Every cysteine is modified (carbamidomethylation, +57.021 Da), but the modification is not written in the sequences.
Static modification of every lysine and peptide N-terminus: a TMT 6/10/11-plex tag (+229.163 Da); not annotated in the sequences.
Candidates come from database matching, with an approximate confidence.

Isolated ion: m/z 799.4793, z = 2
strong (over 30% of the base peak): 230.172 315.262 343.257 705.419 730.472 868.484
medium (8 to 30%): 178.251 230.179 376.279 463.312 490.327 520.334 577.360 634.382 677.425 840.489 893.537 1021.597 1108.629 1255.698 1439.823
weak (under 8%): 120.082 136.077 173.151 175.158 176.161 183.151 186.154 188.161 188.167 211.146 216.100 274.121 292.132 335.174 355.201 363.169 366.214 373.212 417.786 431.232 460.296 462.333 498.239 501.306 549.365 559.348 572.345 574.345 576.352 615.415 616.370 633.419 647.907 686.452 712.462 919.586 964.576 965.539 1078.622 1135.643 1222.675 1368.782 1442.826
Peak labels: 376.279 [y(1)] | 463.312 [y(2)] | 520.334 [y(3)] | 633.419 [y(4)] | 730.472 [y(5)] | 893.537 [y(6)] | 964.576 [y(7)] | 1021.597 [y(8)] | 1108.629 [y(9)] | 1255.698 [y(10)] | 343.257 [b(1)] | 490.327 [b(2)] | 577.360 [b(3)] | 634.382 [b(4)] | 705.419 [b(5)] | 868.484 [b(6)] | 965.539 [b(7)] | 1078.622 [b(8)] | 1135.643 [b(9)] | 1222.675 [b(10)] | 712.462 [y(5)-H2O] | 559.348 [b(3)-H2O] | 616.370 [b(4)-H2O] | 315.262 [a(1)] | 462.333 [a(2)] | 549.365 [a(3)] | 677.425 [a(5)] | 840.489 [a(6)] | 183.151 [internal PL-CO] | 211.146 [internal PL] | 216.100 [internal SGA] | 274.121 [internal FSG-H2O] | 292.132 [internal FSG] | 355.201 [internal PLGS] | 363.169 [internal FSGA] | 431.232 [internal YPLG] | 120.082 [imm F] | 136.077 [imm Y] | 230.172 [intact tag]
Ranking:
- IFSGAYPLGSK 0.99
Formula: C70[13C]8H122N14[15N]2O19; Mass error: +10.0 ppm; Explained intensity: 86%; Bonds covered: 10 of 10; Protein: Transcriptional regulator, GntR family (Dhaf_2547, B8FV65); Residues: 23-33; Observed mass: 1596.944 Da

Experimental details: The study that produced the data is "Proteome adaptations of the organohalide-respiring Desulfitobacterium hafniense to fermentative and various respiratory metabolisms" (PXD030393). The sample was prepared from Desulfitobacterium hafniense DCB-2. Sample details: strain: DCB-2; material: cells; extract: OFF-Gel peptide fraction; fraction: 12. The enzyme used for digestion was trypsin. How were the spectra acquired? On Orbitrap Fusion Lumos, using HCD.